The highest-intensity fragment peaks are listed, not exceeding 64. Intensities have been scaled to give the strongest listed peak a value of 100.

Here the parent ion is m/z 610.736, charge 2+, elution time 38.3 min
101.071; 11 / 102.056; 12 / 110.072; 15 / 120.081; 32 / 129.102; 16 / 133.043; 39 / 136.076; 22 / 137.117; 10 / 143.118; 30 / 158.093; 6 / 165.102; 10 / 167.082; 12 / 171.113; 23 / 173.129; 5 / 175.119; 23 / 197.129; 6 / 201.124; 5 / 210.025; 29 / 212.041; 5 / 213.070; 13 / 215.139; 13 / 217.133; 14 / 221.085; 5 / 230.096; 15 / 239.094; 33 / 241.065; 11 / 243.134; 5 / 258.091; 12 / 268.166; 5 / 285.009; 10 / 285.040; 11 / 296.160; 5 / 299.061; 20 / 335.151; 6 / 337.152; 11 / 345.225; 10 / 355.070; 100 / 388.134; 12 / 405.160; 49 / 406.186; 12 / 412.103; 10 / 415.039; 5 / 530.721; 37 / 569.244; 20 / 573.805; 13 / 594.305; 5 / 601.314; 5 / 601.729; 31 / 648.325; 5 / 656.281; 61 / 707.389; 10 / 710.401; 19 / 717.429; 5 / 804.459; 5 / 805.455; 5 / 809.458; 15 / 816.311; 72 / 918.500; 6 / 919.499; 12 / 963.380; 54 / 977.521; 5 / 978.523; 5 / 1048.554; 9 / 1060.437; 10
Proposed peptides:
1. C(cam)PFC(cam)SYAC(cam)R: 0.99
Elemental formula: C50H73N15O15S3
Theoretical neutral mass: 1219.4573 Da
Explained intensity: 45%
Protein match: Zinc finger protein Helios (IKZF2, Q9UKS7)
Position in protein: 170-178
Organism: Homo sapiens
Precursor neutral mass: 1219.457 Da
Stretches of unproven order: none
Identified fragments: imm F 120.081; a1 133.043; imm Y 136.076; y1-17 158.093; y1 175.119; a2 230.096; b2 258.091; y2 335.151; b3 405.160; y3 406.186; y8(2+) 530.721; y4 569.244; precursor-18(2+) 601.729; y5 656.281; y6 816.311; y7 963.380; y8 1060.437

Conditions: The material is from Homo sapiens. Experimental condition: strain: Jurkat; extract: K-GG peptide immunoprecipitation; method: SILAC triple labelling (light/medium/heavy), basic reversed-phase fractionation; fraction: basic reversed-phase fraction 8. Digestion was done with trypsin. Peptide fragmentation: HCD.